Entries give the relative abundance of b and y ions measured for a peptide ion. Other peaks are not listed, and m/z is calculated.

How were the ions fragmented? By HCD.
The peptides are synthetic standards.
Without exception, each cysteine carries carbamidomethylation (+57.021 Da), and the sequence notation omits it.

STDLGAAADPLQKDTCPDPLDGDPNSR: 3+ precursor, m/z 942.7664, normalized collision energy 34
* 175.119 <69> <y1>
* 189.087 <60> <b2>
* 262.151 <22> <y2>
* 304.114 <255> <b3>
* 473.247 <999> <y4>
* 485.733 <81> <y9++>
* 545.257 <48> <b6>
* 588.274 <29> <y5>
* 616.294 <25> <b7>
* 645.295 <234> <y6>
* 760.322 <119> <y7>
* 873.406 <50> <y8>
* 899.411 <36> <b10>
* 970.459 <562> <y9>
* 1012.971 <68> <y18++>
* 1085.486 <41> <y10>
* 1182.539 <134> <y11>
* 1342.569 <38> <y12>
* 1558.644 <30> <y14>

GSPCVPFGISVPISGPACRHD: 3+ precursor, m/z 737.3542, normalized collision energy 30
* 145.061 <11> <b2>
* 242.114 <11> <b3>
* 378.166 <32> <y6++>
* 402.144 <66> <b4>
* 406.677 <41> <y7++>
* 427.205 <12> <y3>
* 450.193 <55> <y8++>
* 501.213 <152> <b5>
* 506.735 <10> <y9++>
* 555.261 <391> <y10++>
* 604.796 <31> <y11++>
* 648.312 <62> <y12++>
* 704.854 <14> <y13++>
* 733.364 <61> <y14++>
* 755.325 <89> <y6>
* 806.899 <53> <y15++>
* 812.347 <129> <y7>
* 855.425 <999> <y16++>
* 899.379 <216> <y8>
* 904.959 <142> <y17++>
* 984.975 <51> <y18++>
* 1012.463 <60> <y9>
* 1033.501 <47> <y19++>
* 1109.516 <813> <y10>
* 1208.584 <62> <y11>
* 1295.616 <109> <y12>

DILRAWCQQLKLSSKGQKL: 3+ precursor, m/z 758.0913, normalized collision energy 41
* 132.102 <160> <y1>
* 229.118 <999> <b2>
* 260.197 <723> <y2>
* 378.214 <80> <b6++>
* 445.277 <163> <y4>
* 458.229 <170> <b7++>
* 498.303 <472> <b4>
* 569.341 <487> <b5>
* 747.436 <283> <y7>
* 755.420 <802> <b6>
* 763.419 <119> <b12++>
* 860.520 <197> <y8>
* 915.451 <582> <b7>
* 988.615 <149> <y9>
* 1043.509 <406> <b8>
* 1171.568 <387> <b9>
* 1284.652 <118> <b10>

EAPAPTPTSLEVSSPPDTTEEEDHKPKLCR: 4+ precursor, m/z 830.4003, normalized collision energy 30
* 175.119 <110> <y1>
* 201.087 <50> <b2>
* 298.140 <80> <b3>
* 369.177 <99> <b4>
* 448.234 <61> <y3>
* 469.771 <76> <y7++>
* 651.311 <597> <y16+++>
* 656.327 <79> <y10++>
* 673.381 <532> <y5>
* 771.372 <72> <y12++>
* 801.476 <73> <y6>
* 821.896 <176> <y13++>
* 879.410 <109> <y14++>
* 927.936 <557> <y15++>
* 938.535 <245> <y7>
* 965.494 <70> <b10>
* 976.463 <999> <y16++>
* 1019.979 <210> <y17++>
* 1063.495 <314> <y18++>
* 1094.536 <152> <b11>
* 1113.029 <94> <y19++>
* 1177.550 <67> <y20++>
* 1193.605 <49> <b12>

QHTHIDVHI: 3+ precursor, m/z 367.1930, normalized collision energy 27
* 132.102 <999> <y1>
* 269.161 <997> <y2>
* 309.161 <132> <b5++>
* 368.229 <338> <y3>
* 417.727 <237> <y7++>
* 483.256 <746> <y4>
* 596.340 <382> <y5>
* 831.411 <139> <b7>

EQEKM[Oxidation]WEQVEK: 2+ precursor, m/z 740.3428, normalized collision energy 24
* 147.113 <667> <y1>
* 258.108 <477> <b2>
* 276.155 <999> <y2>
* 375.224 <343> <y3>
* 387.151 <290> <b3>
* 503.282 <622> <y4>
* 515.246 <109> <b4>
* 547.271 <468> <y8++>
* 553.235 <115> <b8++>
* 602.769 <372> <b9++>
* 611.792 <432> <y9++>
* 632.325 <496> <y5>
* 662.281 <265> <b5>
* 667.290 <452> <b10++>
* 675.822 <604> <y10++>
* 818.404 <781> <y6>
* 848.361 <318> <b6>
* 965.440 <935> <y7>
* 977.403 <402> <b7>
* 1093.535 <447> <y8>
* 1105.462 <146> <b8>
* 1204.530 <482> <b9>
* 1222.577 <498> <y9>
* 1333.573 <331> <b10>

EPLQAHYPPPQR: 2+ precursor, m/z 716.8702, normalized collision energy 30
* 175.119 <130> <y1>
* 497.283 <128> <y4>
* 539.282 <32> <b5>
* 547.281 <58> <y9++>
* 594.336 <999> <y5>
* 603.823 <60> <y10++>
* 652.349 <180> <y11++>
* 676.341 <116> <b6>
* 757.399 <250> <y6>
* 839.405 <190> <b7>
* 894.458 <161> <y7>
* 965.495 <153> <y8>
* 1033.510 <39> <b9>

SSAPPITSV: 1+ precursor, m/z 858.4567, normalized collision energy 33
* 118.086 <1> <y1>
* 175.071 <2> <b2>
* 205.118 <9> <y2>
* 246.108 <20> <b3>
* 306.166 <32> <y3>
* 343.161 <34> <b4>
* 419.250 <3> <y4>
* 440.214 <32> <b5>
* 516.303 <117> <y5>
* 553.298 <34> <b6>
* 613.356 <999> <y6>
* 654.346 <32> <b7>
* 684.393 <17> <y7>
* 741.378 <7> <b8>

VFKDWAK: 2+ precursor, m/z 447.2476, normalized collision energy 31
* 147.113 <203> <y1>
* 218.150 <118> <y2>
* 247.144 <124> <b2>
* 324.179 <89> <y5++>
* 375.239 <7> <b3>
* 397.713 <521> <y6++>
* 404.229 <341> <y3>
* 490.266 <69> <b4>
* 519.256 <529> <y4>
* 647.351 <999> <y5>
* 676.345 <19> <b5>
* 747.382 <31> <b6>
* 794.420 <732> <y6>

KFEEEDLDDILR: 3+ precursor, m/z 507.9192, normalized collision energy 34
* 175.119 <275> <y1>
* 201.147 <6> <y3++>
* 276.171 <80> <b2>
* 288.203 <372> <y2>
* 401.287 <476> <y3>
* 405.213 <96> <b3>
* 516.314 <637> <y4>
* 534.256 <115> <b4>
* 631.341 <999> <y5>
* 663.298 <126> <b5>
* 744.425 <104> <y6>
* 778.325 <760> <b6>
* 859.452 <56> <y7>
* 891.409 <42> <b7>
* 1006.436 <26> <b8>
* 1121.463 <54> <b9>
* 1234.547 <5> <b10>

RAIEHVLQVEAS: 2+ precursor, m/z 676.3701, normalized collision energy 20
* 177.087 <12> <y2>
* 306.130 <41> <y3>
* 341.230 <23> <b3>
* 353.703 <11> <b6++>
* 405.198 <50> <y4>
* 410.245 <13> <b7++>
* 470.272 <21> <b4>
* 474.275 <242> <b8++>
* 523.809 <350> <b9++>
* 533.257 <64> <y5>
* 588.330 <849> <b10++>
* 607.331 <42> <b5>
* 623.849 <999> <b11++>
* 646.341 <53> <y6>
* 706.399 <108> <b6>
* 745.409 <7> <y7>
* 819.484 <119> <b7>
* 882.468 <27> <y8>
* 947.542 <76> <b8>
* 1011.511 <8> <y9>
* 1046.611 <72> <b9>
* 1175.653 <10> <b10>

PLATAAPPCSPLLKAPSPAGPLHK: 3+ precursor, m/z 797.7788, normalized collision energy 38
* 147.113 <146> <y1>
* 211.144 <999> <b2>
* 282.181 <555> <b3>
* 284.172 <370> <y2>
* 360.214 <37> <y7++>
* 383.229 <250> <b4>
* 454.266 <179> <b5>
* 494.309 <164> <y4>
* 525.303 <163> <b6>
* 551.330 <251> <y5>
* 622.356 <72> <b7>
* 622.367 <72> <y6>
* 719.409 <450> <b8>
* 719.420 <450> <y7>
* 806.452 <69> <y8>
* 885.485 <276> <b18++>
* 885.490 <276> <y17++>
* 903.505 <596> <y9>
* 934.017 <514> <y18++>
* 966.471 <60> <b10>
* 974.542 <366> <y10>
* 1102.637 <181> <y11>
* 1215.721 <121> <y12>
* 1425.858 <176> <y14>
* 1769.962 <85> <b18>
* 1769.973 <85> <y17>

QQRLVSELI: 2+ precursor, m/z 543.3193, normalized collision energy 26
* 132.102 <317> <y1>
* 245.186 <332> <y2>
* 313.193 <19> <b5++>
* 356.709 <35> <b6++>
* 421.230 <561> <b7++>
* 461.261 <28> <y4>
* 477.772 <310> <b8++>
* 526.310 <43> <b4>
* 625.378 <205> <b5>
* 712.410 <111> <b6>
* 829.514 <49> <y7>
* 841.453 <999> <b7>
* 954.537 <494> <b8>

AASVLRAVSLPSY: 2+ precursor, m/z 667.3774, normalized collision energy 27
* 143.081 <15> <b2>
* 182.081 <38> <y1>
* 230.114 <11> <b3>
* 269.113 <71> <y2>
* 329.182 <6> <b4>
* 366.166 <999> <y3>
* 384.740 <4> <b8++>
* 428.256 <15> <b9++>
* 442.266 <4> <b5>
* 479.250 <55> <y4>
* 484.798 <9> <b10++>
* 533.324 <16> <b11++>
* 566.282 <12> <y5>
* 576.840 <7> <b12++>
* 598.367 <19> <b6>
* 665.350 <3> <y6>
* 669.404 <17> <b7>
* 736.388 <2> <y7>
* 768.473 <130> <b8>
* 855.505 <89> <b9>
* 892.489 <16> <y8>
* 968.589 <857> <b10>
* 1005.573 <27> <y9>
* 1104.641 <5> <y10>
* 1152.674 <29> <b12>
* 1191.673 <15> <y11>